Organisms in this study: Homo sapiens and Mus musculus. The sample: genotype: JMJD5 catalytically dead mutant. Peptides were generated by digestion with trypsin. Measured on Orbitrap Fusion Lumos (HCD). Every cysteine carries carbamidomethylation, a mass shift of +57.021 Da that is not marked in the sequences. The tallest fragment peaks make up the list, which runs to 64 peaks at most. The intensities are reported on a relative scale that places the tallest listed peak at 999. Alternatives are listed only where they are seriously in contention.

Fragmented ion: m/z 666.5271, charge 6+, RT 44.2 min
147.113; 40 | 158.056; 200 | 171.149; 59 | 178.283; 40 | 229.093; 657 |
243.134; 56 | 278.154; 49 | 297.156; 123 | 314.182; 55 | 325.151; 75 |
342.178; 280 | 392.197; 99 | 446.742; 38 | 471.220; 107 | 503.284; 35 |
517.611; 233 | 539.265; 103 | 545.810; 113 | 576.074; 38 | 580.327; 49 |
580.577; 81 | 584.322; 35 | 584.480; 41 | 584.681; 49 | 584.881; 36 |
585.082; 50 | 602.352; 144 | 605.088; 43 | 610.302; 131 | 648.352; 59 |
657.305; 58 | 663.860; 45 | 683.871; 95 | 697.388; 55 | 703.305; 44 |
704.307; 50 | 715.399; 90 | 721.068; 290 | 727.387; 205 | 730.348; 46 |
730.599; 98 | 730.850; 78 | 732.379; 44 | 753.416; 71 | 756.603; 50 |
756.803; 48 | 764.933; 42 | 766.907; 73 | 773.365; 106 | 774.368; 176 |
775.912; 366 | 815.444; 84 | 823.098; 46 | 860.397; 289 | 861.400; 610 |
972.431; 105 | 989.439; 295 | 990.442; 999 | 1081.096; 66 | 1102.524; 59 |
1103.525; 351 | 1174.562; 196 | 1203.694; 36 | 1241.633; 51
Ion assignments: 147.11 = y1 +K, 584.32 = y10(2+), 648.35 = y11(2+) +Q, 683.87 = y12(2+) +A, 727.39 = y13(2+) +S, 775.91 = y14(2+) +P, 517.61 = y14(3+), 545.81 = b10(2+), 1203.69 = b11 +I, 602.35 = b11(2+), 715.40 = b13(2+) +PE, 764.93 = b14(2+) +V, 697.39 = b18(3+), 1081.10 = b19(2+) +A, 721.07 = b19(3+), 753.42 = b20(3+) +P, 815.44 = b21(3+) +W, 766.91 = y14-H2O(2+), 171.15 = a2, 471.22 = internal PSAQS, 539.27 = internal PWPSA
Proposed sequence: VVTANHRALQIPEVYLREAPWPSAQSEIRTISAYK
Confidence: high, 90%
Other candidates: none close
Modifications: none; Chemical formula: C180H285N51O52; Theoretical neutral mass: 3993.1225 Da; Share of listed intensity explained: 28%; Cleavages seen: 13 of 34; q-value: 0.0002